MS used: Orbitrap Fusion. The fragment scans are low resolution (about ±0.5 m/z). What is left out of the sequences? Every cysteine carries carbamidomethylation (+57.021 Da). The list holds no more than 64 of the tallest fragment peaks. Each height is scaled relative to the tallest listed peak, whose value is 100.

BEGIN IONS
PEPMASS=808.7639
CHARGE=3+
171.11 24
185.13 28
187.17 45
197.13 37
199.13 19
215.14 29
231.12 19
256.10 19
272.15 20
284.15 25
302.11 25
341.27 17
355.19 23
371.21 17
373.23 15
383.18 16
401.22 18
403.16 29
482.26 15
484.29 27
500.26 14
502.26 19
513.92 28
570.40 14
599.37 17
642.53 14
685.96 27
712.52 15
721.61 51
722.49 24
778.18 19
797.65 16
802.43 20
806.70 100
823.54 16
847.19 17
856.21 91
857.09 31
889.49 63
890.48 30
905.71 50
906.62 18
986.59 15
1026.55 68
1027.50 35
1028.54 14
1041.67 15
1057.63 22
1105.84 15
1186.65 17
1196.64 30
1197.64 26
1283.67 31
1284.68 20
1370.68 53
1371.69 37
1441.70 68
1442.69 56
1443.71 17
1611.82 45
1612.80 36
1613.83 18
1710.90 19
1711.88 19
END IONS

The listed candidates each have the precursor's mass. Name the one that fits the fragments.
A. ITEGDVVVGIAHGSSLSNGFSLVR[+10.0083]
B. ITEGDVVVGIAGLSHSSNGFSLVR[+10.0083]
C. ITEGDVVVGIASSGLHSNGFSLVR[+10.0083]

Final answer: C, ITEGDVVVGIASSGLHSNGFSLVR[+10.0083].

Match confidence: very strong, 98%
Annotated peaks: 806.70 is y16++ | 856.21 is y17++ | 1441.70 is y14+ | 1026.55 is y9+ | 889.49 is y8+ | 1442.69 is y14+ isotope | 1370.68 is y13+ | 721.61 is y14++ | 905.71 is y18++ | 187.17 is a2+ | 1611.82 is y16+ | 1371.69 is y13+ isotope | 197.13 is b2-H2O+ | 1612.80 is y16+ isotope | 1027.50 is y9+ isotope | 1283.67 is y12+ | 1196.64 is y11+ | 890.48 is y8+ isotope | 215.14 is b2+ | 185.13 is y1+ | 513.92 is y9++ | 484.29 is y4+ | 685.96 is y13++ | 1197.64 is y11+ isotope | 284.15 is y2+ | 802.43 is y7+ | 1284.68 is y12+ isotope | 199.13 is y3++ | 1711.88 is y17+ isotope | 1710.90 is y17+ | 778.18 is y15++ | 401.22 is b4+ | 847.19 is y17-H2O++ | 797.65 is y16-H2O++ | 383.18 is b4-H2O+ | 373.23 is a4+ | 1105.84 is y22++ | 712.52 is y14-H2O++ | 642.53 is y12++ | 570.40 is y10++